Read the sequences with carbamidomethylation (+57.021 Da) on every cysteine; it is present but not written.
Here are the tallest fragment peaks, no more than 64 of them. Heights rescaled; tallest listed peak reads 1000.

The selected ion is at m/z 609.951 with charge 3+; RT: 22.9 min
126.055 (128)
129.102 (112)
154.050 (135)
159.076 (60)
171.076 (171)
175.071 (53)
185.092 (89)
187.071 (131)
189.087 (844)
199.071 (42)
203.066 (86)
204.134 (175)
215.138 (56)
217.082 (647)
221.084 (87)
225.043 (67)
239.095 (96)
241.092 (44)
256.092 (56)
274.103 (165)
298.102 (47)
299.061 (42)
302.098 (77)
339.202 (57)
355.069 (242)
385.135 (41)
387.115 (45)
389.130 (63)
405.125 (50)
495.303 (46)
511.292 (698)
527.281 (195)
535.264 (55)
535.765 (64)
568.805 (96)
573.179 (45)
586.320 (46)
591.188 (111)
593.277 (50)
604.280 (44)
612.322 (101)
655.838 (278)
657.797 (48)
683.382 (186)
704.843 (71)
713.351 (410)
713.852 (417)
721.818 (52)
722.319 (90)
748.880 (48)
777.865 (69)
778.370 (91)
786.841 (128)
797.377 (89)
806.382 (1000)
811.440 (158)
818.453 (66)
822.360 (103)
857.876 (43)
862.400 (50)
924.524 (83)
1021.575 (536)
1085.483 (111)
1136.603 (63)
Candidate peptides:
* SEGEDSSDPLQRPPEGK, very high
Mods: none; Monoisotopic mass: 1826.8282 Da; Neutral mass: 1826.831 Da; Stretches of unproven order: S1-E2, P13-E15, G16-K17
Assignments:
129.102 y1-H2O
159.076 internal EG-CO
175.071 internal SS
187.071 internal EG
189.087 a2
199.071 b2-H2O
203.066 internal DS
204.134 y2
217.082 b2
256.092 b3-H2O
274.103 b3
302.098 internal GED
339.202 internal PLQ
385.135 b4-H2O
389.130 internal GEDS
405.125 internal DSSD
495.303 internal PLQR
511.292 y9++
527.281 y5
568.805 y10++
612.322 y11++
655.838 y12++
683.382 y6
704.843 y13-NH3++
713.351 y13++
713.852 y13++ iso1
777.865 y14++
778.370 y14++ iso1
797.377 y15-H2O++
806.382 y15++
811.440 y7
924.524 y8
1021.575 y9
1136.603 y10

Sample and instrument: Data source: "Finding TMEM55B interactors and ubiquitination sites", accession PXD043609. Source species: Homo sapiens. Recorded for this sample: strain: U2OS; material: cells; genotype: overexpression of TMEM55B-GFP; extract: GFP immunoprecipitation, gel bands. Digestion protease: trypsin. Instrument: Orbitrap Fusion Lumos (fragmentation by HCD).